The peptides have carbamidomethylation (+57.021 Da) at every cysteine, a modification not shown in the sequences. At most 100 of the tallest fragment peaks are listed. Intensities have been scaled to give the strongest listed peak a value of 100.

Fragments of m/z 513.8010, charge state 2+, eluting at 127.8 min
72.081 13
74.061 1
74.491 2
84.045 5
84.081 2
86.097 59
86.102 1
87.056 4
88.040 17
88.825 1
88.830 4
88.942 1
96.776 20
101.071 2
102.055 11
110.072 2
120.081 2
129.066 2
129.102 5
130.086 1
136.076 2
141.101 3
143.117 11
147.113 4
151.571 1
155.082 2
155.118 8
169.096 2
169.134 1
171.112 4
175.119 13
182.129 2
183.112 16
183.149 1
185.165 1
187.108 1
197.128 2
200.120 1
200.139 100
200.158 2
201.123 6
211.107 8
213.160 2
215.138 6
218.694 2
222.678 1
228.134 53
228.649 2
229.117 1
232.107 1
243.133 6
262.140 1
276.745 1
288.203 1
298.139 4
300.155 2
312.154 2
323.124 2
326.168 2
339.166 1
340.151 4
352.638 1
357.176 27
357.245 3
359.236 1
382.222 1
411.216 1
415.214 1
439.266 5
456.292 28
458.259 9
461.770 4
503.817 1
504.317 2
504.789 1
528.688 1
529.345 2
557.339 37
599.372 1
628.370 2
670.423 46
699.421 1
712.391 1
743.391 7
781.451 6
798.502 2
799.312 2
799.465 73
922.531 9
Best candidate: NLEITPALR (0.99)
Modifications: none; Chemical formula: C45H79N13O14; Calculated mass: 1025.5869 Da; Error: +0.5 ppm; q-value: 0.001; Neutral mass: 1025.587 Da; Order taken from the database: N1-L2
Matched peaks: 74.061 = imm T; 84.045 = imm E-H2O; 86.097 = imm L/I; 87.056 = a1; 102.055 = imm E; 141.101 = internal-PA-CO; 169.096 = internal-PA; 175.119 = y1; 197.128 = internal-IT-H2O; 200.139 = a2; 211.107 = b2-NH3; 215.138 = internal-IT; 228.134 = b2; 228.649 = y4++; 243.133 = internal-LE; 288.203 = y2; 339.166 = b3-H2O; 340.151 = b3-NH3; 357.176 = b3; 359.236 = y3; 439.266 = y4-NH3; 456.292 = y4; 557.339 = y5; 670.423 = y6; 781.451 = y7-H2O; 799.465 = y7

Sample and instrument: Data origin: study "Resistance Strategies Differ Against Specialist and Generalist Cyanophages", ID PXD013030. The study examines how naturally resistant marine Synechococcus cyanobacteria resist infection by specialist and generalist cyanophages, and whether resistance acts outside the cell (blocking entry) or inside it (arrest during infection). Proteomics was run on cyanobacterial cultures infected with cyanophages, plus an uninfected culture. Sample details: organism: Synechococcus; treatment: cyanophage infection. Digestion enzyme: trypsin. Instrument = Q Exactive; fragmentation = HCD.